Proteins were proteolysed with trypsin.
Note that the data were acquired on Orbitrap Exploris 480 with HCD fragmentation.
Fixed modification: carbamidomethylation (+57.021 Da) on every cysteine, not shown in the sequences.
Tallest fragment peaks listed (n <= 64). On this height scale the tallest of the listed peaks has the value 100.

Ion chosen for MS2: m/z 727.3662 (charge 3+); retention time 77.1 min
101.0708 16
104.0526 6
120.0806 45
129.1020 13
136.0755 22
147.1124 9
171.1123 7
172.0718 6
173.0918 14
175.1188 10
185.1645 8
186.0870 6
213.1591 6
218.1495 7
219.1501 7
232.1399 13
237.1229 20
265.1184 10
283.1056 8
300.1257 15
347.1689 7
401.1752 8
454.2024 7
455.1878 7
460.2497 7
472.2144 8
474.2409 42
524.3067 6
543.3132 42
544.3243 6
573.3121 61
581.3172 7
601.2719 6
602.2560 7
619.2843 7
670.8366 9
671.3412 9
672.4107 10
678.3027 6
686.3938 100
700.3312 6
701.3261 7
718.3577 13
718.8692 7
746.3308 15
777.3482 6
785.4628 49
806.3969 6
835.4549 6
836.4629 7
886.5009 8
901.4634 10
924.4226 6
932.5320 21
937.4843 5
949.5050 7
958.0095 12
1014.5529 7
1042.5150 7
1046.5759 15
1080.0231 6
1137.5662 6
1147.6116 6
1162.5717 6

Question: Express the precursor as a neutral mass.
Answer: 2179.077 Da, where the mass equals 3 times (m/z − 1.00728).

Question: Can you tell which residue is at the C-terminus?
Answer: R, that is, arginine.

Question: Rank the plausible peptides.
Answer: NGQTAFVNSNTNFVLVNQGR
Conf.: 0.99
Close rivals: none

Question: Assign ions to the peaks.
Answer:
mz,ion
686.3938,y6
573.3121,y5
785.4628,y7
120.0806,immonium F
474.2409,y4
932.5320,y8
101.0708,immonium Q
300.1257,b3
1046.5759,y9
173.0918,TA internal
232.1399,y2
718.3577,b7
175.1188,y1
401.1752,b4
283.1056,b3-NH3
185.1645,VL-CO internal
472.2144,b5
602.2560,b6-NH3
454.2024,b5-H2O
455.1878,b5-NH3
701.3261,b7-NH3
619.2843,b6
601.2719,b6-H2O
213.1591,VL internal
186.0870,GQ internal
1147.6116,y10
172.0718,b2

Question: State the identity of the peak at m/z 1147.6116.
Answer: m/z 1147.6116 is identified as y10, representing the last 10 residues (TNFVLVNQGR), charge 1+.

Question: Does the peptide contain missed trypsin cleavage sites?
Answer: Zero missed sites.

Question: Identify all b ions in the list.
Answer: b2, b3, b4, b5, b6 and b7.